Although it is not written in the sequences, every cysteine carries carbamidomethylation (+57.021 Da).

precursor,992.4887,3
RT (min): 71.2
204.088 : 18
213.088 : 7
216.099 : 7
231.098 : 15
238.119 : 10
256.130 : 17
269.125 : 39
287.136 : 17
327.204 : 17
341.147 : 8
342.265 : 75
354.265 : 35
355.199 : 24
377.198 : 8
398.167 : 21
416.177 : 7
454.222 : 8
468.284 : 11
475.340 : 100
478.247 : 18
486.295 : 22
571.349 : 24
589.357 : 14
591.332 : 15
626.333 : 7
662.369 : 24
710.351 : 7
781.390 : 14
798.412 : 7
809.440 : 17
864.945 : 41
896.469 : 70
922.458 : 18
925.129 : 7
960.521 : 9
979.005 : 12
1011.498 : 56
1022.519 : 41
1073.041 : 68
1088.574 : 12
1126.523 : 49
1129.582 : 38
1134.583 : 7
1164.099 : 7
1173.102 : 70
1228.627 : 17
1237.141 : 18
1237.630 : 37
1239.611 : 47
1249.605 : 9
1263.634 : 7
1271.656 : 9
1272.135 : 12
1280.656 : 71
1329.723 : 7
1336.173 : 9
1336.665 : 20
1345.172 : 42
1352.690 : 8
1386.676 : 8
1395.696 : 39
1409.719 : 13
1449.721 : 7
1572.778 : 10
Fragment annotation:
- 377.198: y3 +MAR
- 478.247: y4 +T
- 591.332: y5 +L
- 662.369: y6 +A
- 809.440: y7 +F
- 896.469: y8 +S
- 1011.498: y9 +D
- 1126.523: y10 +D
- 1239.611: y11 +L
- 1352.690: y12 +I
- 1409.719: y13 +G
- 1572.778: y14 +Y
- 864.945: y15 2+ +R
- 922.458: y16 2+ +D
- 979.005: y17 2+ +I
- 1022.519: y18 2+ +S
- 1073.041: y19 2+ +T
- 1129.582: y20 2+ +L
- 1173.102: y21 2+ +S
- 1237.141: y22 2+ +Q
- 1280.656: y23 2+ +S
- 1345.172: y24 2+ +E
- 1395.696: y25 2+ +T
- 287.136: b3 +NAT
- 416.177: b4 +E
- 1249.605: b23 2+
- 1164.099: y21-H2O 2+
- 1228.627: y22-NH3 2+
- 1272.135: y23-NH3 2+
- 1336.173: y24-H2O 2+
- 1336.665: y24-NH3 2+
- 269.125: b3-H2O
- 398.167: b4-H2O
- 213.088: internal TE-H2O
- 216.099: internal SQ
- 231.098: internal TE
Likeliest peptide: NATESQSLTSIDRYGILDDSFALTMAR
How sure: 99%
Also possible: n/a
Formula: C126H203N35O46S
Calculated mass: 2974.4342 Da
Share of listed intensity explained: 65%
Backbone bonds with an ion: 23 of 26

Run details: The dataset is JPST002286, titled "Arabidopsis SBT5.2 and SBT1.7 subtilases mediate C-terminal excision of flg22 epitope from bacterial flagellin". The sample: organism: Arabidopsis thaliana; strain: Columbia; material: submerged culture medium; genotype: wild type; medium: B5 liquid medium with 1% sucrose; extract: Lys-C/trypsin digest. Digested with trypsin. Recorded with HCD fragmentation (instrument: Q Exactive).